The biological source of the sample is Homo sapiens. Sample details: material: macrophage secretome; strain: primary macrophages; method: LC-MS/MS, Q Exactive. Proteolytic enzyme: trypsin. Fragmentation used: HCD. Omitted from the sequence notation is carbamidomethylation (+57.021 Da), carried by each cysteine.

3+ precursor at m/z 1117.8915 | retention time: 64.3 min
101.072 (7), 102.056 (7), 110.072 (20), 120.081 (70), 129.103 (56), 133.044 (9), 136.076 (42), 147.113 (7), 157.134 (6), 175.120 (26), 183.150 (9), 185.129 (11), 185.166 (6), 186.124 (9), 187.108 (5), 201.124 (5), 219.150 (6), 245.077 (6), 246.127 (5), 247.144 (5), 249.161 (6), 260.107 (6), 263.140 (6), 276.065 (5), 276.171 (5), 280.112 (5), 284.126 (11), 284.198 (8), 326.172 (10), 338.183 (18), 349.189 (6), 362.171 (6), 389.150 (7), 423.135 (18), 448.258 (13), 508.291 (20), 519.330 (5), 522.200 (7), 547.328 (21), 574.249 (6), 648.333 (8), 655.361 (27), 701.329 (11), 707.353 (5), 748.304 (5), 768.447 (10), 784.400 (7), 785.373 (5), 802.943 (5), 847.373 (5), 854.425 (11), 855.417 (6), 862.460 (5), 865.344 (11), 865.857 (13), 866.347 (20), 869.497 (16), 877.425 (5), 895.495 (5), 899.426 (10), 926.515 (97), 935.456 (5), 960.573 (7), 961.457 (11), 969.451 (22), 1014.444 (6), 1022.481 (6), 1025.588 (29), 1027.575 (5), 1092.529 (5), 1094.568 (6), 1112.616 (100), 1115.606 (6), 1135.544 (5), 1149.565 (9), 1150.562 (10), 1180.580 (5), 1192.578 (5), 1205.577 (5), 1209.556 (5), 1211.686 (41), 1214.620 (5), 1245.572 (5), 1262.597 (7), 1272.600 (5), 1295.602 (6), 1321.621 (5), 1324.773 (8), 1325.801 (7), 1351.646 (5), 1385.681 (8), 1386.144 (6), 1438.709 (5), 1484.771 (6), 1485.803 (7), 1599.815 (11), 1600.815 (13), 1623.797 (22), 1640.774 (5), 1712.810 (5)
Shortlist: {"GKYVVCFDPLDGSSNIDCLVSVGTIFGIYR": "firm"}
Formula: C150H231N37O46S2; Theoretical neutral mass: 3350.6315 Da; Protein match: Fructose-1,6-bisphosphatase 1 (FBP1, P09467); Position in protein: 112-141; Species: Homo sapiens; Residues whose order the peaks leave open: G1-K2, P9-G12, S13-I16, D17-C18, G27-I28
Fragment matches: 120.08 (imm(F)), 133.04 (imm(C(cam))), 136.08 (imm(Y)), 175.12 (y1), 186.12 (b2), 187.11 (internal VS), 260.11 (internal VC), 263.14 (internal YV), 276.07 (internal DC), 326.17 (internal DPL), 338.18 (y2), 349.19 (b3), 389.15 (internal IDC), 423.14 (internal CFD), 448.26 (b4), 508.29 (y4), 519.33 (a5), 547.33 (b5), 655.36 (y5), 707.35 (b6), 768.45 (y6), 854.43 (b7), 869.50 (y7), 926.52 (y8), 969.45 (b8), 1014.44 (b18^2), 1025.59 (y9), 1112.62 (y10), 1211.69 (y11), 1324.77 (y12), 1351.65 (b12), 1599.82 (y14), 1600.82 (y14 iso1)